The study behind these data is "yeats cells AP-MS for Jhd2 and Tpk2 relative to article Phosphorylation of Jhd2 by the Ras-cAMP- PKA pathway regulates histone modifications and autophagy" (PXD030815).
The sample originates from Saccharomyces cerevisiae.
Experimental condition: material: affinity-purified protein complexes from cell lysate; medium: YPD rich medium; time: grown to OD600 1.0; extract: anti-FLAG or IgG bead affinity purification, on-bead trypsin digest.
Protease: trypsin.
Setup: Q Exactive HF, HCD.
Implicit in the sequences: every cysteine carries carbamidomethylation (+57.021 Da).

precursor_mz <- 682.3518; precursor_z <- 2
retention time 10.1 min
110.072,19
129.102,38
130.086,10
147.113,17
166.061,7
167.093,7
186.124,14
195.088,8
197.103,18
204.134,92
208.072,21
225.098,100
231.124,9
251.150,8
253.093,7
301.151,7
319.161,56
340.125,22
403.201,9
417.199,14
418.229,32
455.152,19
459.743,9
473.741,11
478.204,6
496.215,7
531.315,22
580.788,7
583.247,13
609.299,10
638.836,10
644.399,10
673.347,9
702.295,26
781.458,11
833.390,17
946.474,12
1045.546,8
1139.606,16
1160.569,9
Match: SHDDKHIIVDGK
Chance of being right: 99%
Also possible: none
Calculated mass: 1362.6892 Da
Precursor mass error: -0.1 ppm
Explained intensity: 90%
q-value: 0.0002
Species: Saccharomyces cerevisiae
Neutral mass: 1362.689 Da
Termini: one end was not made by the enzyme
Order not shown by the fragments: none
Fragment ions:
- 147.11: y1
- 204.13: y2
- 319.16: y3
- 418.23: y4
- 531.32: y5
- 644.40: y6
- 781.46: y7
- 1139.61: y10
- 638.84: y11++
- 225.10: b2
- 340.13: b3
- 455.15: b4
- 583.25: b5
- 833.39: b7
- 417.20: b7++
- 946.47: b8
- 473.74: b8++
- 1045.55: b9
- 1160.57: b10
- 580.79: b10++
- 609.30: b11++
- 129.10: y1-H2O
- 130.09: y1-NH3
- 186.12: y2-H2O
- 301.15: y3-H2O
- 702.30: b6-H2O
- 197.10: a2
- 673.35: precursor-H2O++
- 251.15: internal HI
- 253.09: internal HD
- 496.22: internal HDDK
- 110.07: imm. H